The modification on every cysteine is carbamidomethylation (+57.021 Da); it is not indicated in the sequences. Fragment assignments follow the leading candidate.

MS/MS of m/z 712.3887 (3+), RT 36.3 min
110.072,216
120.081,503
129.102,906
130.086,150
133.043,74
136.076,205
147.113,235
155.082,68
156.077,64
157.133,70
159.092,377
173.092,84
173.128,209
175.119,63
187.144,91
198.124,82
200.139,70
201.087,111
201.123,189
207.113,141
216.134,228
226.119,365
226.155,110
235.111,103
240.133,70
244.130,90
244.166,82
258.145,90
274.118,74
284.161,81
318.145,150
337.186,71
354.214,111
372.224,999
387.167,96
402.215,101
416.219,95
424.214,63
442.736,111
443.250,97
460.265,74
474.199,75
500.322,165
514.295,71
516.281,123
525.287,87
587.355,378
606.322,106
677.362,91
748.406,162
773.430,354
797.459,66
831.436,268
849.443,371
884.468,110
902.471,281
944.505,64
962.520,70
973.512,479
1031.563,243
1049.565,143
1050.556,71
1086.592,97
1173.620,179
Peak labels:
147.113	y1 +K
372.224	y3 +PQ
500.322	y4 +K
587.355	y5 +S
773.430	y6 +W
902.471	y7 +E
973.512	y8 +A
1086.592	y9 +I
1173.620	y10 +S
235.111	b2 +FS
606.322	b6
677.362	b7 +A
748.406	b8 +A
849.443	b9 +T
962.520	b10 +I
1049.565	b11 +S
525.287	b11(2+)
129.102	y1-18
130.086	y1-17
258.145	y2-17
354.214	y3-18
884.468	y7-18
442.736	y7-18(2+)
318.145	b3-18
831.436	b9-18
416.219	b9-18(2+)
944.505	b10-18
1031.563	b11-18
516.281	b11-18(2+)
207.113	a2
155.082	internal TA-18
173.092	internal TA
173.128	internal IS-28
198.124	internal PQ-28
200.139	internal AK
201.087	internal AE
201.123	internal IS
216.134	internal SK
226.119	internal PQ
226.155	internal KP
244.130	internal AAT
274.118	internal WS
387.167	internal AEW
402.215	internal WSK
474.199	internal AEWS
120.081	imm. F
159.092	imm. W
Matches:
#1 FSTAKAAATISIAEWSKPQK (confidence 0.99)
Modifications: none
Theoretical neutral mass: 2134.1423 Da
Matched intensity: 86%
Order taken from the database: F1-S2, T3-A6, P18-Q19

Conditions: The sample: run type: standard. Fragmentation used: HCD. The sample consists of synthetic peptides.